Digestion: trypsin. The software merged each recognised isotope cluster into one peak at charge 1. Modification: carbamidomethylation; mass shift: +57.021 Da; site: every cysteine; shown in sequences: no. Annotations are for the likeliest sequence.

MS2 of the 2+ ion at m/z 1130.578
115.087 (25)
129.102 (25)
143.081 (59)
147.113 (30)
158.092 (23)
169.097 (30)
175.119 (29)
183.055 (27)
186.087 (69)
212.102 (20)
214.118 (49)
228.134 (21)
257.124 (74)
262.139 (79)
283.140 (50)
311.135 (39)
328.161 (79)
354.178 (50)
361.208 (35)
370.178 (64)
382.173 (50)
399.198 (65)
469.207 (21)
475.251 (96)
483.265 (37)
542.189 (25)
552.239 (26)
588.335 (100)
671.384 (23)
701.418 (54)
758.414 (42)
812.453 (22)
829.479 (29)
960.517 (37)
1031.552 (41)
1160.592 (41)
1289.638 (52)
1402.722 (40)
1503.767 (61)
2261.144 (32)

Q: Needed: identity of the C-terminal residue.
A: It is lysine (K).

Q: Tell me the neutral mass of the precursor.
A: The calculation (m/z − 1.00728) × 2 returns 2259.141 Da.

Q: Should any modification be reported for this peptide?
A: No, nothing to report.

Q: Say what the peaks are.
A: 147.113: y1, 262.139: y2, 361.208: y3, 475.251: y4, 588.335: y5, 701.418: y6, 829.479: y7, 960.517: y8, 1031.552: y9, 1160.592: y10, 1289.638: y11, 1402.722: y12, 1503.767: y13, 143.081: b2, 214.118: b3, 328.161: b4, 399.198: b5, 129.102: y1-18, 812.453: y7-17, 311.135: b4-17, 382.173: b5-17, 469.207: b6-17, 115.087: a2, 158.092: internal-AN-28, 186.087: internal-AN, 228.134: internal-LN, 257.124: internal-AAN

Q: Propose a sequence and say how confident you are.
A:
1. AAANASTGLTLEEAMQILNVDK (firm)

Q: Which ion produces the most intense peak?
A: m/z 588.335: y5, the last 5 residues (LNVDK), charge 1+.

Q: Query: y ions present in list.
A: y1, y2, y3, y4, y5, y6, y7, y8, y9, y10, y11, y12 and y13.

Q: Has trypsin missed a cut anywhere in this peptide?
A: There are none.